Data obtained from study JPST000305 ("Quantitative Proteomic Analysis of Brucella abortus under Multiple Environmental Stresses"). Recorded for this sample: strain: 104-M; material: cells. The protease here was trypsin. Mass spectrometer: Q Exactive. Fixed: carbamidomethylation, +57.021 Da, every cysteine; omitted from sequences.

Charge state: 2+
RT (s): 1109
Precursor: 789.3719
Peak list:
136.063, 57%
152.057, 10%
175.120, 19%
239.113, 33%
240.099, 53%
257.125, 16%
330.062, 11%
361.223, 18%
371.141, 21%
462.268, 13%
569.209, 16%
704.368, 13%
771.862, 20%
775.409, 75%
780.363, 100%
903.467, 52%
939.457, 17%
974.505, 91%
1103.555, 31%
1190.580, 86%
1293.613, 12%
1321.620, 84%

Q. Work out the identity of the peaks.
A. 175.120 -> y1, 239.113 -> b2-H2O, 240.099 -> b2-NH3, 257.125 -> b2, 361.223 -> y3, 371.141 -> b3-NH3, 462.268 -> y4, 704.368 -> y6, 775.409 -> y7, 780.363 -> p-H2O++, 903.467 -> y8, 974.505 -> y9, 1103.555 -> y10, 1190.580 -> y11, 1321.620 -> y12

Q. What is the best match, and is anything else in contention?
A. {"QQMSEAQANQTSVR": "99%"}

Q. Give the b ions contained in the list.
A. b2.

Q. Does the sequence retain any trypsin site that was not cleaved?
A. No site was missed.

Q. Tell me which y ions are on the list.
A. y1, y3, y4, y6, y7, y8, y9, y10, y11 and y12.